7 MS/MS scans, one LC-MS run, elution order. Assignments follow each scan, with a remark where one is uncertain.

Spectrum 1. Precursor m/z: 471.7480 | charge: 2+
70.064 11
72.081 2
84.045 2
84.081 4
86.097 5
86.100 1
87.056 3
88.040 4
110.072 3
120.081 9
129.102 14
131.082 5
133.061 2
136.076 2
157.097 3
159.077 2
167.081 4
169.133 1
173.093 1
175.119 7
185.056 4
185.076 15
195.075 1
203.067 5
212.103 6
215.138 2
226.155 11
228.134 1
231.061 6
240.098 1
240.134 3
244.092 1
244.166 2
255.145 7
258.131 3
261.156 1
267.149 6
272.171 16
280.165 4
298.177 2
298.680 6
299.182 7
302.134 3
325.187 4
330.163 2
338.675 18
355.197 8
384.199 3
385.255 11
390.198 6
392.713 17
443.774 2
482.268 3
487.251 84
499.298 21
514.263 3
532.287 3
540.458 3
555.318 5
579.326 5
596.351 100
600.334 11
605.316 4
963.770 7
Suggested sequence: SAPSIPKEN 0.95
Chemical formula: C40H67N11O15 | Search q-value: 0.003 | Organism: Mus musculus | Precursor neutral mass: 941.481 Da | Residues whose order the peaks leave open: S1-A2, P3-S4, K7-E8
Fragment annotation:
70.064: P immonium
84.045: E-H2O immonium
84.081: K-NH3 immonium
86.097: L/I immonium
87.056: N immonium
131.082: a2
133.061: y1
159.077: b2
228.134: a3
244.092: y2-H2O
280.165: int(PSI-H2O)
298.177: int(PSI)
355.197: int(PKE)
384.199: y7-NH3++
390.198: y3
392.713: y7++
487.251: y4
600.334: y5

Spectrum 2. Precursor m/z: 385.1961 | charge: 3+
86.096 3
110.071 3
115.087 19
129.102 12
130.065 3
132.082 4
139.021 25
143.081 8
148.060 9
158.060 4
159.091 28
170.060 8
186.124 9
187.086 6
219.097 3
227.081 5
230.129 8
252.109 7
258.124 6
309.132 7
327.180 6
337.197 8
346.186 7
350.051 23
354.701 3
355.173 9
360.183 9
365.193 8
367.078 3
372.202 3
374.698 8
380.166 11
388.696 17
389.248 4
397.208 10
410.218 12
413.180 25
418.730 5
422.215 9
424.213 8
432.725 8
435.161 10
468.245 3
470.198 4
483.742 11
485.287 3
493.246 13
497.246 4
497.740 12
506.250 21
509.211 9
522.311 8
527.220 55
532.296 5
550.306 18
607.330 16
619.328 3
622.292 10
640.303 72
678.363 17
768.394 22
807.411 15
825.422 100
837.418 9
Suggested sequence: AAWGKIGGHGAE 0.99
Chemical formula: C51H76N16O15 | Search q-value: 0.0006 | Precursor neutral mass: 1152.566 Da | Residues whose order the peaks leave open: H9-G10
Fragment annotation:
86.096: L/I immonium
110.071: H immonium
115.087: a2
143.081: b2
148.060: y1
159.091: W immonium
186.124: int(GK)
219.097: y2
230.129: int(AW-CO)
252.109: int(GGH)
258.124: int(AW)
309.132: int(GGHG)
365.193: int(IGGH)
372.202: int(WGK)
413.180: y4
468.245: b10++
470.198: y5
485.287: int(WGKI)
497.246: b5-NH3
497.740: y10-NH3++
506.250: y10++
509.211: y6-H2O
527.220: y6
622.292: y7-H2O
640.303: y7
768.394: y8
807.411: y9-H2O
825.422: y9

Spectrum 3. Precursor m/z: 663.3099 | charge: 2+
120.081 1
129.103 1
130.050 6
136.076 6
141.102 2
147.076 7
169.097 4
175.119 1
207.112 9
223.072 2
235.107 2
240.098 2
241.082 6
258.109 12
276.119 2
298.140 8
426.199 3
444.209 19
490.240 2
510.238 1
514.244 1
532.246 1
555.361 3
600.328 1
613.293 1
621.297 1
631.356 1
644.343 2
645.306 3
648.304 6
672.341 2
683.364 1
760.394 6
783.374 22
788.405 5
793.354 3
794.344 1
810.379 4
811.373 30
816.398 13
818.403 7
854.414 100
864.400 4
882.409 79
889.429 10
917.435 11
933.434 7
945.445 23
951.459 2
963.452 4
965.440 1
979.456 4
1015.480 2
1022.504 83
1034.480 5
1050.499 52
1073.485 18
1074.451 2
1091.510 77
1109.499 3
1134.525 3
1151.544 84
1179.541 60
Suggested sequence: AYGTDRFAPAEQ 0.99
Chemical formula: C58H84N16O20 | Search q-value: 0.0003 | Organism: Mus musculus | Precursor neutral mass: 1324.605 Da | Residues whose order the peaks leave open: A1-Y2, D5-F7
Fragment annotation:
120.081: F immonium
130.050: y1-NH3
136.076: Y immonium
141.102: int(AP-CO)
147.076: y1
169.097: int(AP)
207.112: a2
235.107: b2
258.109: y2-H2O
276.119: y2
298.140: int(PAE)
426.199: y4-H2O
444.209: y4
490.240: b9++
783.374: a7
793.354: b7-H2O
794.344: b7-NH3
811.373: b7
854.414: a8
864.400: b8-H2O
882.409: b8
933.434: y8
979.456: b9
1022.504: a10
1034.480: y9
1050.499: b10
1091.510: y10
1151.544: a11
1179.541: b11

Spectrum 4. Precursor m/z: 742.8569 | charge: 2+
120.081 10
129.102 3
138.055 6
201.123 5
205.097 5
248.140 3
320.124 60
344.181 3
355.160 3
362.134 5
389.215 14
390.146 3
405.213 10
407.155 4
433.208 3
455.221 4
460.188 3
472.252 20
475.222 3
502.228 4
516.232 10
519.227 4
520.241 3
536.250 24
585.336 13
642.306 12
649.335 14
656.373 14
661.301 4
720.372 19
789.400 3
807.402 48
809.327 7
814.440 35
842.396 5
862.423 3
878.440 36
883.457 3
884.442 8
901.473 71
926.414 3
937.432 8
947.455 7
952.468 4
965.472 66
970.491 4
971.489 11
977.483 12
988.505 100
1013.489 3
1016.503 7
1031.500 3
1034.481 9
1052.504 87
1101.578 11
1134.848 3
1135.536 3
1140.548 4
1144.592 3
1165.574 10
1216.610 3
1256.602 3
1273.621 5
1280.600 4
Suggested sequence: FGDLSSASAIM(+15.99)GNAK 0.99
Chemical formula: C62H101N17O23S | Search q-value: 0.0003 | Precursor neutral mass: 1483.699 Da | Residues whose order the peaks leave open: F1-G2, G12-K15
Fragment annotation:
120.081: F immonium
129.102: y1-H2O
201.123: y2-NH3
205.097: b2
320.124: b3
389.215: y4
390.146: int(M(+15.99)GNA)
405.213: a4
433.208: b4
472.252: y5-CH4SO
502.228: b5-H2O
519.227: y5-NH3
520.241: b5
536.250: y5
585.336: y6-CH4SO
649.335: y6
656.373: y7-CH4SO
720.372: y7
789.400: y8-H2O
807.402: y8
814.440: y9-CH4SO
878.440: y9
901.473: y10-CH4SO
947.455: y10-H2O
965.472: y10
988.505: y11-CH4SO
1052.504: y11
1216.610: y13-CH4SO

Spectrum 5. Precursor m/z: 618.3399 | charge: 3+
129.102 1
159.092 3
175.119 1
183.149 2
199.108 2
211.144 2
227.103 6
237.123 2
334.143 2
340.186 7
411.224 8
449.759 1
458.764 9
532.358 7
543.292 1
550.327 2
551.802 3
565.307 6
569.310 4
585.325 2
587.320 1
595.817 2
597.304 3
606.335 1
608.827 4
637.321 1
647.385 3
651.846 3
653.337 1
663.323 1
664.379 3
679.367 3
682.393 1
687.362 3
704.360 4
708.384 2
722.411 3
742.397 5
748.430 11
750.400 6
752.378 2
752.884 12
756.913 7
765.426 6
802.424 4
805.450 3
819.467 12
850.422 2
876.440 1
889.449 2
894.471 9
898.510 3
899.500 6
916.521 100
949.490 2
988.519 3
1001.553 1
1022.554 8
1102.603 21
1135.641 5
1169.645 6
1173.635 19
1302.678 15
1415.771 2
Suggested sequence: EQELSKLKETVYNLR as its M+3 isotope 0.85; something else 0.15
Chemical formula: C81H136N22O27 | Organism: Mus musculus | Precursor neutral mass: 1851.998 Da (M+3 peak) | Residues whose order the peaks leave open: E1-K6, Y12-L14
Fragment annotation:
175.119: y1
543.292: b9++
565.307: y4
664.379: y5
765.426: y6
894.471: y7
1022.554: y8
1135.641: y9

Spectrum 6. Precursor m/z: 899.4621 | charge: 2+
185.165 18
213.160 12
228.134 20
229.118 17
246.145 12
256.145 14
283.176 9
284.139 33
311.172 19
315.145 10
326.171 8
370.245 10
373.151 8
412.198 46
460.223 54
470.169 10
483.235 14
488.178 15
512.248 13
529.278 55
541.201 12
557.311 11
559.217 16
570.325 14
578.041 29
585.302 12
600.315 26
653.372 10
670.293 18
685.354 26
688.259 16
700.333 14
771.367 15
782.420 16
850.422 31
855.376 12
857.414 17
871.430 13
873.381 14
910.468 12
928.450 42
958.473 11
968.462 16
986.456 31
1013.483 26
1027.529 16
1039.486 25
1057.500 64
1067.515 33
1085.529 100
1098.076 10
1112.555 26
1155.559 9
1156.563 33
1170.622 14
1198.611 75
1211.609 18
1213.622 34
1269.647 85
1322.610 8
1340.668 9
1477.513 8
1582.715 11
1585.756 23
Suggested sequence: IVEGWDAEKGIAPWQV 0.99
Chemical formula: C84H124N20O24 | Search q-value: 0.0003 | Organism: Mus musculus | Precursor neutral mass: 1796.910 Da | Residues whose order the peaks leave open: I1-V2, E3-W5, E8-G10, P13-W14, Q15-V16
Fragment annotation:
185.165: a2
213.160: b2
228.134: y2-H2O
229.118: y2-NH3
246.145: y2
370.245: int(KGIA)
373.151: int(EGW)
412.198: int(PWQ)
483.235: int(APWQ)
488.178: int(EGWD)
512.248: y4-NH3
529.278: y4
557.311: a5
585.302: b5
600.315: y5
700.333: b6
771.367: b7
1067.515: b10-H2O
1085.529: b10
1170.622: a11
1198.611: b11
1213.622: y11
1269.647: b12
1585.756: y14

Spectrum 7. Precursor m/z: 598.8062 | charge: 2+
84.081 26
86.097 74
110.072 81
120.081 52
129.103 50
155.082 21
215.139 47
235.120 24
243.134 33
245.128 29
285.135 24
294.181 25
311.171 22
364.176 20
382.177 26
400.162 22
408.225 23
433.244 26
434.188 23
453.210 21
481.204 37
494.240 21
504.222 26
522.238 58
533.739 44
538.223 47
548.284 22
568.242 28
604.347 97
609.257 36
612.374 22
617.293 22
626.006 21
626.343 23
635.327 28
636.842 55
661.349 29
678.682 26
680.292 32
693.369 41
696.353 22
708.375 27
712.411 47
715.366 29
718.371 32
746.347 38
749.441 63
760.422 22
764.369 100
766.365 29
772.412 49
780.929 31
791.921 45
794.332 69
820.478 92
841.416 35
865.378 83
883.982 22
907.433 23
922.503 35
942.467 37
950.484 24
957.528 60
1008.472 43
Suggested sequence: LEMDKFPFVA 0.50; something else 0.50
Precursor neutral mass: 1195.598 Da
Fragment annotation:
84.081: K-NH3 immonium
86.097: L/I immonium
120.081: F immonium
215.139: a2
243.134: b2
433.244: y4
533.739: y9-NH3++
617.293: b5
746.347: b6-H2O
764.369: b6
1008.472: b8

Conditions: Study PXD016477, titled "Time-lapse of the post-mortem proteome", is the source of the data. Sampled organism(s): Mus musculus. Dentaries cleaned, crushed, HCl-demineralised; pellet resuspended in ammonium bicarbonate/DTT/urea, trypsin digested; nano-LC C18 120 min gradient on Q Exactive, DDA top-10, label-free spectral counting. Sample details: strain: CBB6F1; material: mandible (dentary); genotype: wild type; treatment: post-mortem at 21 °C; time: 24 h post-mortem. The enzyme used for digestion was trypsin. Instrument of acquisition: Q Exactive.